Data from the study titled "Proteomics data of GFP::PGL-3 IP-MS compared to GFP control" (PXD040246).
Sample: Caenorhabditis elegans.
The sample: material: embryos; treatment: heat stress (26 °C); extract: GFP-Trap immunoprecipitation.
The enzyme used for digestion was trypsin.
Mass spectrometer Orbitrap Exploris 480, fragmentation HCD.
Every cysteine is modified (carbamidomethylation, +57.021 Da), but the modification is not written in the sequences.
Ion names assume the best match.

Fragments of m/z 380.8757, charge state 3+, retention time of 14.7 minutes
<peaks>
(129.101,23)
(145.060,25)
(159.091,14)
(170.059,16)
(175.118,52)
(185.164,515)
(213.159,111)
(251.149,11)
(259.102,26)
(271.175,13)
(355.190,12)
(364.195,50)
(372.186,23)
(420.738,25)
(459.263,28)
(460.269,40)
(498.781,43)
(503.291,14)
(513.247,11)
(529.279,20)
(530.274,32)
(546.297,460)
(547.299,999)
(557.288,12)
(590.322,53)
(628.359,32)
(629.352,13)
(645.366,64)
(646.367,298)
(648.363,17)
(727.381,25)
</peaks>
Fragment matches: {"y1": 175.12, "y4": 503.29, "y5": 590.32, "y6": 727.38, "y6++": 364.20, "y7++": 420.74, "y9++": 498.78, "b2": 145.06, "y2-NH3": 271.18, "y6-H2O++": 355.19}
Candidate sequences:
1) GSGVLHSSQIR: 0.90
Modified residues: none
Calculated monoisotopic mass: 1139.6047 Da
Error: +0.5 ppm
Intensity explained: 10%
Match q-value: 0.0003